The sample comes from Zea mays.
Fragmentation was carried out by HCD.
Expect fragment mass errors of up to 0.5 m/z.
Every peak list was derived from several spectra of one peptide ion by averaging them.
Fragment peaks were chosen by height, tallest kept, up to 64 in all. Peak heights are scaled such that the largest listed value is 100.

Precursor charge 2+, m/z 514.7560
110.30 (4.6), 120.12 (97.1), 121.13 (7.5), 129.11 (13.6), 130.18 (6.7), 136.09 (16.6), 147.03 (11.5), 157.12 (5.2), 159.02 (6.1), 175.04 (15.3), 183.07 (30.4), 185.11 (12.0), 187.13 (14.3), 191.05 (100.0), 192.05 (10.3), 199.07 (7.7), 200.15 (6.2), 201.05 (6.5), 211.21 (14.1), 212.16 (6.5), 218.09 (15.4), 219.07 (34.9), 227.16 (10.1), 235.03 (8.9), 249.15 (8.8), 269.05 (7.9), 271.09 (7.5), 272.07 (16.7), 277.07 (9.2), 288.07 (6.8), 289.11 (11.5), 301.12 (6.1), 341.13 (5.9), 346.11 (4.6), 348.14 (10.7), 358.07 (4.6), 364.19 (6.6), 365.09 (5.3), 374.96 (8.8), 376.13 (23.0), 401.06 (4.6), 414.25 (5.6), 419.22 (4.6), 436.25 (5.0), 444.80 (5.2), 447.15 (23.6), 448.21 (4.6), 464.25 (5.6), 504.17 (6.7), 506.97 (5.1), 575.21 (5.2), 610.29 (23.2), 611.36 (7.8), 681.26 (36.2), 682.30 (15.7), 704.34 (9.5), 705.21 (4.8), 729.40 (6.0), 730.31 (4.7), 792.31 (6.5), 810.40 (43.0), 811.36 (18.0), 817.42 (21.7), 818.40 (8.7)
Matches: {"AFEAYASAAK": "99%"}
Modified residues: none | Chemical formula: C47H69N11O15 | Theoretical neutral mass: 1027.4975 Da | Matched intensity: 61% | Order not shown by the fragments: A1-F2
Peak assignments:
ion	m/z
y1	147.03
y2	218.09
y3	289.11
y4	376.13
y5	447.15
y6	610.29
y7	681.26
y7^2+	341.13
y8	810.40
b2	219.07
b3	348.14
b4	419.22
y1-H2O	129.11
y3-H2O	271.09
y3-NH3	272.07
y4-H2O	358.07
y8-H2O	792.31
b4-H2O	401.06
a2	191.05
F immonium	120.12
Y immonium	136.09
y5 13C	448.21
y6 13C	611.36
y7 13C	682.30